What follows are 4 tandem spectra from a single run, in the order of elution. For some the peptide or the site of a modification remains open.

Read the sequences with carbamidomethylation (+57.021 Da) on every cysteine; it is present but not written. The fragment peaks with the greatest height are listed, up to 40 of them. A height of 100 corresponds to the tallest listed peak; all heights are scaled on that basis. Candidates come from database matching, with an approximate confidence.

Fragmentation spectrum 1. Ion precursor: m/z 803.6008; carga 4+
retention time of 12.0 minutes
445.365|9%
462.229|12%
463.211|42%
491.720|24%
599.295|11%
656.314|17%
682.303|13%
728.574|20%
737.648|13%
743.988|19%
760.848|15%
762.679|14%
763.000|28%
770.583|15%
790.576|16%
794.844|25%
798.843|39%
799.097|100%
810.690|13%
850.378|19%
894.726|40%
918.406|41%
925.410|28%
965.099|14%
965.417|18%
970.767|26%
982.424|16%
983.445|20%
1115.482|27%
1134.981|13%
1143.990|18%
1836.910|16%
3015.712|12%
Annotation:
- y6, 462.229
- y7 +H, 599.295
- y8 +G, 656.314
- y11 +PGD, 925.410
- y11(2+), 463.211
- y12 +G, 982.424
- y12(2+), 491.720
- y28(3+), 762.679
- y30(3+) +GS, 810.690
- y36(3+), 970.767
- b23(2+), 965.417
- b16-NH3(2+), 682.303
- b28-NH3(2+), 1134.981
- prec-H2O(4+), 798.843
- prec-NH3(4+), 799.097
Peptide call: DGQGTAGGHGSGGGQRPGGGHGSGGGQGPGDGHGSGGGK at M+1
ID confidence: 55%

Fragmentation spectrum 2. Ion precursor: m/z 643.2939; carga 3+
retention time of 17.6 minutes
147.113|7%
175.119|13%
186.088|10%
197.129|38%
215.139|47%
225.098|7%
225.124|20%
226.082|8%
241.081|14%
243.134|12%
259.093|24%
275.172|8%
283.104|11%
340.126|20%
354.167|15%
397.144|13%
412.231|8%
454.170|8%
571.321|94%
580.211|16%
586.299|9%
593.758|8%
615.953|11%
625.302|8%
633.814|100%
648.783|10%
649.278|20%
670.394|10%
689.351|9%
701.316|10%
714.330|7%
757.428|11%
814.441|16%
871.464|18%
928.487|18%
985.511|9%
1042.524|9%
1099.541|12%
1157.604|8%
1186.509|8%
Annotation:
- y1 +K, 147.113
- y2 +Q, 275.172
- y3 +H, 412.231
- y5 +SS, 586.299
- y6 +N[Deamidated], 701.316
- y10, 1186.509
- y10(2+), 593.758
- y12(2+) +LQ, 714.330
- b2 +EL, 243.134
- y11-H2O(2+), 648.783
- y11-NH3(2+), 649.278
- b2-H2O, 225.124
- b3-H2O, 354.167
- a2, 215.139
Peptide call: ELEELQNNQEN[Deamidated]SSHQK
ID confidence: 75%
Lower-ranked matches: ELEELQN[Deamidated]NQENSSHQK (10%); ELEELQNN[Deamidated]QENSSHQK (10%)
Localization is not certain.

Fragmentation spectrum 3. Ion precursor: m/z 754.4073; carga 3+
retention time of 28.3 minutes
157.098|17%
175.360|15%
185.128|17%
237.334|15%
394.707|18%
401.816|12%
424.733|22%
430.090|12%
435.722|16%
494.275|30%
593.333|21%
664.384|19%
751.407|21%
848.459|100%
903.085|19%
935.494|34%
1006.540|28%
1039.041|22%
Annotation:
- y4, 494.275
- y5 +V, 593.333
- y6 +A, 664.384
- y7 +S, 751.407
- y8 +P, 848.459
- y8(2+), 424.733
- y9 +S, 935.494
- y10 +A, 1006.540
- y20(2+), 1039.041
- b2 +LA, 185.128
Peptide call: LALSGLRN[Deamidated]WTAAASPSAVFATR
ID confidence: 90%

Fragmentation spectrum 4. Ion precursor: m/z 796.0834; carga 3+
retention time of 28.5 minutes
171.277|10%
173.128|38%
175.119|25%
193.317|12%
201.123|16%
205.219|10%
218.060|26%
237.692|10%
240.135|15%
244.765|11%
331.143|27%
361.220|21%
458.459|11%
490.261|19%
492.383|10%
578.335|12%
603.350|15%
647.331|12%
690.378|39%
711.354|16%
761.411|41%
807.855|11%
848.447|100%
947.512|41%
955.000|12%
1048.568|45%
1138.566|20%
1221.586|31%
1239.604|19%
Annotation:
- y1 +R, 175.119
- y3 +SV, 361.220
- y4 +E, 490.261
- y5 +L, 603.350
- y6 +S, 690.378
- y7 +A, 761.411
- y8 +S, 848.447
- y9 +V, 947.512
- y10 +T, 1048.568
- b2 +GC, 218.060
- b3 +L, 331.143
- b10, 1138.566
- b11 +T, 1239.604
- b11-H2O, 1221.586
- b13-H2O(2+), 711.354
- internal LS-CO, 173.128
- internal LS, 201.123
Peptide call: GCLLLSHLN[Deamidated]ETVTVSASLESVR
ID confidence: 90%

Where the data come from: Organism(s): Homo sapiens. Experimental condition: strain: HEK293; material: cultured cells; genotype: expressing wild-type SELENON (FLAG-tagged); treatment: sodium selenite; dose: 1 µM; extract: FLAG immunoprecipitation, gel-separated. Proteolysis: trypsin. Instrument = Q Exactive; fragmentation = HCD.